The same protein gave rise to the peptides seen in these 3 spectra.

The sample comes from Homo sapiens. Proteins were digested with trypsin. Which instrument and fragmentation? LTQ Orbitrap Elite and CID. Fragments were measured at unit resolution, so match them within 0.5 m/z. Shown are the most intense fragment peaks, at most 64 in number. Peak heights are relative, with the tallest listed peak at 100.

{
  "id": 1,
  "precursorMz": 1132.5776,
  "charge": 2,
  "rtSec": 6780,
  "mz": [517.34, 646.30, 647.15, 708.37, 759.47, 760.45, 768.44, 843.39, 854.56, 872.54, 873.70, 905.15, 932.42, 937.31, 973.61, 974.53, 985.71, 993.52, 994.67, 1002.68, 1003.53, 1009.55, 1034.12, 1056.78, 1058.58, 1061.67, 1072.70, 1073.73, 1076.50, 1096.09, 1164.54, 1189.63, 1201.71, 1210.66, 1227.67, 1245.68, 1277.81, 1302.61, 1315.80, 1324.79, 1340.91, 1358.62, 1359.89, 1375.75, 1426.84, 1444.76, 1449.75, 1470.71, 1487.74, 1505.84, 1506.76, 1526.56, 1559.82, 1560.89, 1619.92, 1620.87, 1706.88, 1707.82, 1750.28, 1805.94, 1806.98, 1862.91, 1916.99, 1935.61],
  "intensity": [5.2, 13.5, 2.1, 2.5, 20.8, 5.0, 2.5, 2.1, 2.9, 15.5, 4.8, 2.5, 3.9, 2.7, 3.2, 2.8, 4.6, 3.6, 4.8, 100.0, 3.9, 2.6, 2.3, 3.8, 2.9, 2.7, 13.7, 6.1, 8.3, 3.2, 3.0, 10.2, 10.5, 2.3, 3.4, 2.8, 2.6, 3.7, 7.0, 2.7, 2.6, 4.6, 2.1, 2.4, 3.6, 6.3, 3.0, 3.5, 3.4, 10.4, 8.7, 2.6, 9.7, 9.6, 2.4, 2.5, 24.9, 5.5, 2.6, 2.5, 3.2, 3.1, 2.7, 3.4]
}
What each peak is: 517.34: y4+, 646.30: y5+, 759.47: y6+, 872.54: y7+, 985.71: y8+, 1072.70: y9+, 1201.71: y10+, 1315.80: y11+, 1444.76: y12+, 1559.82: y13+, 1706.88: y14+, 1805.94: y15+, 1002.68: y17++, 1076.50: y18++, 1505.84: b13+, 1862.91: b16+, 854.56: y7-H2O+, 1426.84: y12-H2O+, 1375.75: b12-NH3+, 1487.74: b13-H2O+, 647.15: y5+ isotope, 760.45: y6+ isotope, 873.70: y7+ isotope, 1073.73: y9+ isotope, 1506.76: b13+ isotope, 1560.89: y13+ isotope, 1707.82: y14+ isotope, 1806.98: y15+ isotope
Interpretation: LFPTVFDENESLLLEDNIR
P(correct): 0.99

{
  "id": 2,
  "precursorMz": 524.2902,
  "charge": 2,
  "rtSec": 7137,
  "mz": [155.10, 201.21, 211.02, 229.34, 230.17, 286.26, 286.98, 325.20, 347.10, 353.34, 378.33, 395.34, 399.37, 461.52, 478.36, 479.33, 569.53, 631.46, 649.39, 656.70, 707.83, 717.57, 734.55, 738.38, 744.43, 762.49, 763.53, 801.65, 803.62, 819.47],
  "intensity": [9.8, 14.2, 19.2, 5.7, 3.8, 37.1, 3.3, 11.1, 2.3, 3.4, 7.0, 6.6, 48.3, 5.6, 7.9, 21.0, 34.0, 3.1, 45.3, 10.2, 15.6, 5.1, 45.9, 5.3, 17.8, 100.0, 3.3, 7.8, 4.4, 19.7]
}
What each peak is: 286.26: y3+, 399.37: y4+, 569.53: y6+, 656.70: y7+, 479.33: b4+, 649.39: b6+, 762.49: b7+, 631.46: b6-H2O+, 744.43: b7-H2O+, 201.21: a2+, 211.02: b2-H2O+ or y2-H2O+, 819.47: y8+ or b8+, 763.53: b7+ isotope
Interpretation: DLYSGLIGPL
P(correct): 0.99

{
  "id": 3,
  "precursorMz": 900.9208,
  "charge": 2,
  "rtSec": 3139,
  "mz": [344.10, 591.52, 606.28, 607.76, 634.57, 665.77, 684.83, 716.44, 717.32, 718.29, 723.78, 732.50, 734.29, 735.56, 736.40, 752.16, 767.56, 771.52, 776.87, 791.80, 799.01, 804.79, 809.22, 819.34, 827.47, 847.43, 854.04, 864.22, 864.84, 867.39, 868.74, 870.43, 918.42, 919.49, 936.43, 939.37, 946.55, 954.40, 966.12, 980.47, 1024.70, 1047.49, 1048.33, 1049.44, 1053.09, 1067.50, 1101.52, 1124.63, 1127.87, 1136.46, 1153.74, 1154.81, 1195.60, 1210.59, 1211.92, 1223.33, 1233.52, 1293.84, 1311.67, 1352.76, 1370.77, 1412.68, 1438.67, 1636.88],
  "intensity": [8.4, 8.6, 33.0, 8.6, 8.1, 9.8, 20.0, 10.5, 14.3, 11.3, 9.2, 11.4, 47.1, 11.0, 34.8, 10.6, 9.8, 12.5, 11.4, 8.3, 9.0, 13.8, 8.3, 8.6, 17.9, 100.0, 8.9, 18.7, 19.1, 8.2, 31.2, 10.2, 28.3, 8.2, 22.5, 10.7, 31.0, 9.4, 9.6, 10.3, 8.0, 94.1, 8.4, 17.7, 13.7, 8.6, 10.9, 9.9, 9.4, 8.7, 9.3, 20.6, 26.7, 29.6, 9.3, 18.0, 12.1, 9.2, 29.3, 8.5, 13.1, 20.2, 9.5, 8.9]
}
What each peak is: 606.28: y5+, 734.29: y6+, 847.43: y7+, 946.55: y8+, 1047.49: y9+, 1210.59: y10+, 1311.67: y11+, 1412.68: y12+, 771.52: y13++, 954.40: b9+, 1067.50: b10+, 1195.60: b11+, 1438.67: b13+, 717.32: y6-NH3+, 736.40: b7-H2O+, 936.43: b9-H2O+, 1049.44: b10-H2O+, 1048.33: y9+ isotope
Interpretation: AGMETTYTVLQNEDTK
P(correct): 0.99

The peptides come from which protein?
Ceruloplasmin (CP, P00450).

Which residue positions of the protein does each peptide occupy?
LFPTVFDENESLLLEDNIR (580-598), DLYSGLIGPL (888-897), AGMETTYTVLQNEDTK (1048-1063).

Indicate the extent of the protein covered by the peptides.
4%, that is 45 of 1065 residues.